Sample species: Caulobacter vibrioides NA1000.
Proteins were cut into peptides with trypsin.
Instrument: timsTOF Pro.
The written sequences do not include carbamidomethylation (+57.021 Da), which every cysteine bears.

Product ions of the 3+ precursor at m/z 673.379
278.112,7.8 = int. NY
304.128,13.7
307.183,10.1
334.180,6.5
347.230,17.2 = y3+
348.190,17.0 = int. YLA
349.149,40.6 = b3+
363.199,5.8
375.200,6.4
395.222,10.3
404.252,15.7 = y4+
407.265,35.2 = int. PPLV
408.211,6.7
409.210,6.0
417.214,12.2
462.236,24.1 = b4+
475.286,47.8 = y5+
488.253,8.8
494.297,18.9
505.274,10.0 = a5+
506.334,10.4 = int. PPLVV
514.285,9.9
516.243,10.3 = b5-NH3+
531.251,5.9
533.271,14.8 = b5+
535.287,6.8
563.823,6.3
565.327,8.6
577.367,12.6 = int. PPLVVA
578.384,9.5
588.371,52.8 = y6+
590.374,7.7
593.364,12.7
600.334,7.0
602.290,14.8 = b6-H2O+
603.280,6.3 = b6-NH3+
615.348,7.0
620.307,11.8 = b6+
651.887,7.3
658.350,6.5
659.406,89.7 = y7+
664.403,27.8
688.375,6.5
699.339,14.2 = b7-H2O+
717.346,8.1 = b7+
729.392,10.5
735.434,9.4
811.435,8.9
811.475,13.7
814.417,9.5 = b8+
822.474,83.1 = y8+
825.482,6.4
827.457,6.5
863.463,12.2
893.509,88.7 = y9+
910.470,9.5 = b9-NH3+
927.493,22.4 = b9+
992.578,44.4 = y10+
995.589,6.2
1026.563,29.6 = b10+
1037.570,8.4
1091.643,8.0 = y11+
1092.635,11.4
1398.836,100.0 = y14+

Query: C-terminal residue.
Lysine (K)

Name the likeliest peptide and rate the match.
ANYLASPPLVVAYALAGSLK, probability 0.99